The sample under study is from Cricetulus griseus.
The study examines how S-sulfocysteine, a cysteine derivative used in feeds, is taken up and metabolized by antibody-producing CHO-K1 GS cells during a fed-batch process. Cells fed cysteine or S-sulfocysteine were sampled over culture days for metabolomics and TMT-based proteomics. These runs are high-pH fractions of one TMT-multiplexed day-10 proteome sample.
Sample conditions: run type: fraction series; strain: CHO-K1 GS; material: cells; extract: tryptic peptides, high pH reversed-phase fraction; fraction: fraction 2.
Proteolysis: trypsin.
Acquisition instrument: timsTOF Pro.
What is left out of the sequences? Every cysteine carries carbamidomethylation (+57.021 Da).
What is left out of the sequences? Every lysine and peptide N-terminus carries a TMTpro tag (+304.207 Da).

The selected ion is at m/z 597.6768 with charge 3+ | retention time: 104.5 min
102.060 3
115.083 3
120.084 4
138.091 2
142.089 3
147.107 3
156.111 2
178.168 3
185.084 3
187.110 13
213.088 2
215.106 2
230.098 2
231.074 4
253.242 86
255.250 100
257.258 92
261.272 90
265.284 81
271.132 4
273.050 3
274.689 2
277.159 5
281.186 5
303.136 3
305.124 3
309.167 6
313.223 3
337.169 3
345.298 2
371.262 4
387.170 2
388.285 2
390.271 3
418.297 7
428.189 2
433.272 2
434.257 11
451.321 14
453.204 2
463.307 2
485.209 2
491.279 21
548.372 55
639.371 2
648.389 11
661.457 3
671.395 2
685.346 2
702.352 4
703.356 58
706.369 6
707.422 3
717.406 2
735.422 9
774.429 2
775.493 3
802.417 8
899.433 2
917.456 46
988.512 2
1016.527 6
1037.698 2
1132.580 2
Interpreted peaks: y1 +K 451.321, y2 +P 548.372, y2++ 274.689, y3 +L 661.457, y4 +N 775.493, b1 +E 434.257, b2 +G 491.279, b4 +PD 703.356, b5 +V 802.417, b6 +D 917.456, b7 +V 1016.527, b4-H2O 685.346, b6-H2O 899.433, a5 774.429
Leading candidate: EGPDVDVNLPK, 99%
Precursor error: +0.8 ppm; Bond coverage: 9 of 10; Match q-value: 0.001; Observed mass: 1790.009 Da; Specificity: one end was not made by the enzyme